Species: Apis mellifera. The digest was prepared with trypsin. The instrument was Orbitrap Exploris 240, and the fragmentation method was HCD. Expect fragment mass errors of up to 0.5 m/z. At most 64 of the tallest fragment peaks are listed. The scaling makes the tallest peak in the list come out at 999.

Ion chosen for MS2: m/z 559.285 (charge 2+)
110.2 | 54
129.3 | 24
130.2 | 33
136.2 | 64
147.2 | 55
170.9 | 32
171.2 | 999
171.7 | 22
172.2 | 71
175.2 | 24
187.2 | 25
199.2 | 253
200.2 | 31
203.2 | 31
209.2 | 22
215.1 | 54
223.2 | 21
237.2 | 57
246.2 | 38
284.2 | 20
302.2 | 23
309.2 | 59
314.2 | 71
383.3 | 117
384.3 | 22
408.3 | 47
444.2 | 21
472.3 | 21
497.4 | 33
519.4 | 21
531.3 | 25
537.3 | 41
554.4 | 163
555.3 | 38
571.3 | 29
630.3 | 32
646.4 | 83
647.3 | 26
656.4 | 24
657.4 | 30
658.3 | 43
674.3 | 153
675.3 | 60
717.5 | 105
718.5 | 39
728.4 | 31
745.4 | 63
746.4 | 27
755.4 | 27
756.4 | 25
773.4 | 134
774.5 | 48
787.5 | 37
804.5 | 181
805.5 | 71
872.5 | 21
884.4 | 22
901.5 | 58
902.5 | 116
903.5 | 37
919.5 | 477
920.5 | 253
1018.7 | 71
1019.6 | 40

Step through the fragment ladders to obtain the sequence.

With a charge of 2+, the precursor at m/z 559.285 amounts to 1116.555 Da as a neutral molecule.

Here is the y series, read from the C-terminus and starting from water plus a proton (19.018):
y1 147.2: +128.2 = K/Q
y2 246.2: +99.0 = V
y4 497.4: +251.2 = a gap that may be H + N (this step gives no order)
y5 554.4: +57.0 = G
y6 717.5: +163.1 = Y
y7 804.5: +87.0 = S
y8 919.5: +115.0 = D
y9 1018.7: +99.2 = V
Delta (MH+ - last y): 98.9 = V

For the b series, read from the N-terminus and start from a proton (1.007):
b2 199.2: +198.2 = a gap that may be P + T, or V + V (this step gives no order)
b3 314.2: +115.0 = D
b ion 872.5: +558.3 = an unassigned stretch
(MH+ - H2O) less the final b ion: 227.1 = a gap that may be A + R, or K/Q + V, or L/I + N (this step gives no order)

From these steps alone: VVDSYG[251.2]V(K/Q).

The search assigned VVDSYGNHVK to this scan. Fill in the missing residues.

251.2 = NH (calculated 251.102)
Total: 1116.556 Da calculated, 1116.555 Da from the precursor.

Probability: 0.99
Ion assignments: 147.2 [y1]; 246.2 [y2]; 497.4 [y4]; 554.4 [y5]; 717.5 [y6]; 804.5 [y7]; 919.5 [y8]; 1018.7 [y9]; 199.2 [b2]; 314.2 [b3]; 872.5 [b8]; 129.3 [y1-H2O]; 130.2 [y1-NH3]; 537.3 [y5-NH3]; 787.5 [y7-NH3]; 901.5 [y8-H2O]; 902.5 [y8-NH3]; 171.2 [a2]; 383.3 [y3 or b4-H2O]; 110.2 [imm. H]; 136.2 [imm. Y]; 555.3 [y5 13C]; 805.5 [y7 13C]; 903.5 [y8-NH3 13C]; 920.5 [y8 13C]; 1019.6 [y9 13C]